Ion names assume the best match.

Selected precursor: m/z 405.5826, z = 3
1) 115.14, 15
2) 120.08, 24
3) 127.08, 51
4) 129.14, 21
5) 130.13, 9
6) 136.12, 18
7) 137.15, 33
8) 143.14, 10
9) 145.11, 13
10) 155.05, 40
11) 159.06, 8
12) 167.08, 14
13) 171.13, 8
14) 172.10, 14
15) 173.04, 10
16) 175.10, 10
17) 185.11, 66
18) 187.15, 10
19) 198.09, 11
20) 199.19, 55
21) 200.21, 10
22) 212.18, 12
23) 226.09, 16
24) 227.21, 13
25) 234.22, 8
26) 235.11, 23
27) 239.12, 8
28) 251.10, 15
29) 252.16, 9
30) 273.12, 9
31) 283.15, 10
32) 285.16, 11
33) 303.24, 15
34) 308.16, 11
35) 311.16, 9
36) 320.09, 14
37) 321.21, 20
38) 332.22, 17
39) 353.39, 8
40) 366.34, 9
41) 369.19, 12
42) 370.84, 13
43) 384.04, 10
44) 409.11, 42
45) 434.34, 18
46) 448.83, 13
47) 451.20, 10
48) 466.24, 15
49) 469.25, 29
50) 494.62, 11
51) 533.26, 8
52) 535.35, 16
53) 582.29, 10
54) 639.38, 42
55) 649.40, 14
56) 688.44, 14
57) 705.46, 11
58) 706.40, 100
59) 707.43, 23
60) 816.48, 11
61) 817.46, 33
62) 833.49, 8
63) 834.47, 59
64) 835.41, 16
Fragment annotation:
185.11  y(1)
321.21  y(2)
434.34  y(3)
535.35  y(4)
649.40  y(5)
706.40  y(6)
834.47  y(7)
466.24  y(8)^2
167.08  y(1)-H2O
303.24  y(2)-H2O
199.19  a(2)
707.43  y(6)+i
835.41  y(7)+i
Top candidate: ILGPQGNTIK[Label:13C(6)15N(2)]R[Label:13C(6)15N(4)]
ID confidence: 99%
Lower-ranked matches: nothing close
Modified residues: a heavy SILAC label on K10 and a heavy SILAC label on R11; Calculated monoisotopic mass: 1213.7262 Da; Intensity explained: 35%; Cleavages seen: 8 of 10; Neutral mass: 1213.726 Da; Residues whose order the peaks leave open: I1-G3

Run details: The material is from Homo sapiens. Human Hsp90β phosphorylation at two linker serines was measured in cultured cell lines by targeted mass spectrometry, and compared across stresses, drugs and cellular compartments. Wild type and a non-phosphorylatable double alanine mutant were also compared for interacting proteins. Mass spectrometer used: Orbitrap Fusion. Expect fragment mass errors of up to 0.5 m/z.